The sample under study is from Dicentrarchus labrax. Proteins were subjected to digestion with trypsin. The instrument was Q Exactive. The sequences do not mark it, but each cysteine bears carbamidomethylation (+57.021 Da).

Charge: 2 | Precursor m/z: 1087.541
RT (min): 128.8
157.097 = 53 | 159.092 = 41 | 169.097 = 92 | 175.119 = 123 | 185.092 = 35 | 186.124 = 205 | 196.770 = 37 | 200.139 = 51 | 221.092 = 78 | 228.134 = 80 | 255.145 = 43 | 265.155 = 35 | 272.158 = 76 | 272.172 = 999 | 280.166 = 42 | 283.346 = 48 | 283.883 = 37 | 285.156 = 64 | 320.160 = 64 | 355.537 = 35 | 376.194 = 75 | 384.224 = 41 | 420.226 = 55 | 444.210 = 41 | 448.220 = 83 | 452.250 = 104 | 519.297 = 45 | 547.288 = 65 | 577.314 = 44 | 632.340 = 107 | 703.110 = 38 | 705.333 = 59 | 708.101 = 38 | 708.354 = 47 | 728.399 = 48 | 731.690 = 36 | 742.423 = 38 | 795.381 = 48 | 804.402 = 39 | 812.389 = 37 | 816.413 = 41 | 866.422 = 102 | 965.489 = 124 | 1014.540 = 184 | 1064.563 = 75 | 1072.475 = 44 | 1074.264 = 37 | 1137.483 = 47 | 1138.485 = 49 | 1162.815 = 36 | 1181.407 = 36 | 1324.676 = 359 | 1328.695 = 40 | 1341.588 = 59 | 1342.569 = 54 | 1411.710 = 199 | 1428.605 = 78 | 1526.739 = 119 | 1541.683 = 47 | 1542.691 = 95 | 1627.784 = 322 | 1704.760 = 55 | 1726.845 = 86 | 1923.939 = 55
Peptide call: YGVQVTDSPYVVASMGIMTR 0.90
Calculated monoisotopic mass: 2173.0548 Da | Share of listed intensity explained: 38% | Backbone bonds with an ion: 14 of 19 | From protein: phosphoenolpyruvate carboxykinase (GTP) (pck2, A0A8C4DW15) | Position in protein: 185-204 | Precursor neutral mass: 2173.067 Da
Peak assignments: 175.12 [y1], 577.31 [y5], 708.35 [y6], 795.38 [y7], 866.42 [y8], 965.49 [y9], 1064.56 [y10], 1324.68 [y12], 1411.71 [y13], 1526.74 [y14], 1627.78 [y15], 1726.85 [y16], 221.09 [b2], 320.16 [b3], 448.22 [b4], 547.29 [b5], 420.23 [a4], 519.30 [a5], 285.16 [GVQ internal], 384.22 [GVQV internal], 444.21 [QVTD internal]